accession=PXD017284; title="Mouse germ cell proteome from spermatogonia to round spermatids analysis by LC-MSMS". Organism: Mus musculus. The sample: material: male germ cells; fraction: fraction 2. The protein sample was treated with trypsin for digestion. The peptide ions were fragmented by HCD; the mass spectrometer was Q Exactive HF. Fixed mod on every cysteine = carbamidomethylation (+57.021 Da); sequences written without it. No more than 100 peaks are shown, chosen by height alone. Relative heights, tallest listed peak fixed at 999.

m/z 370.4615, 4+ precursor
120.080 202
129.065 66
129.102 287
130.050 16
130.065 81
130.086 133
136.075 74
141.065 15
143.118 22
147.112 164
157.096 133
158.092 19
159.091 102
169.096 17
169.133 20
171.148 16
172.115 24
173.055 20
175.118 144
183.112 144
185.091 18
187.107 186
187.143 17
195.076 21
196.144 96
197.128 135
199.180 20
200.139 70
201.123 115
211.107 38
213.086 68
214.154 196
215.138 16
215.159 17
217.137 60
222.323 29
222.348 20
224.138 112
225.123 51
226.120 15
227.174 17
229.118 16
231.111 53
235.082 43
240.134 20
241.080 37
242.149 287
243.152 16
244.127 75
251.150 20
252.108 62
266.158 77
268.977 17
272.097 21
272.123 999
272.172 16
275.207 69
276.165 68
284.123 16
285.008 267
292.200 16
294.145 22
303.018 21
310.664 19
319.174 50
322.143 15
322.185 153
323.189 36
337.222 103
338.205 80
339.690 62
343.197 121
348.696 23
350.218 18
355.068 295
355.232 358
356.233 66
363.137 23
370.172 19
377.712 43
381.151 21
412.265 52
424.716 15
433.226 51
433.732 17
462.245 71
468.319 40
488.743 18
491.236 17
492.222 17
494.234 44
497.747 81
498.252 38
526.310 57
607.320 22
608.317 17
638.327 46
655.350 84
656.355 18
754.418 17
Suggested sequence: QLLLQEVENHKK, high, 99%
Modifications: none; Formula: C65H111N19O20; Calculated mass: 1477.8253 Da; Explained intensity: 34%; Backbone bonds with an ion: 9 of 11; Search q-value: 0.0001; From protein: Vesicle transport protein SEC20 (Bnip1, Q6QD59); Position in protein: 75-86; Order taken from the database: Q1-L2, Q5-E6
Fragment matches:
- y1-18, 129.102
- y1-17, 130.086
- y1, 147.112
- a2, 214.154
- a2 iso1, 215.159
- b2-18, 224.138
- b2-17, 225.123
- b2, 242.149
- b2 iso1, 243.152
- y2, 275.207
- y5-18^2+, 319.174
- b3-18, 337.222
- b3-17, 338.205
- b3, 355.232
- b3 iso1, 356.233
- internal ENH-18, 363.137
- y6^2+, 377.712
- internal ENH, 381.151
- y3, 412.265
- y7-18^2+, 433.226
- y7-18^2+ iso1, 433.732
- b4, 468.319
- y8-17^2+, 497.747
- y8-17^2+ iso1, 498.252
- y4, 526.310
- y5-17, 638.327
- y5, 655.350
- y5 iso1, 656.355
- y6, 754.418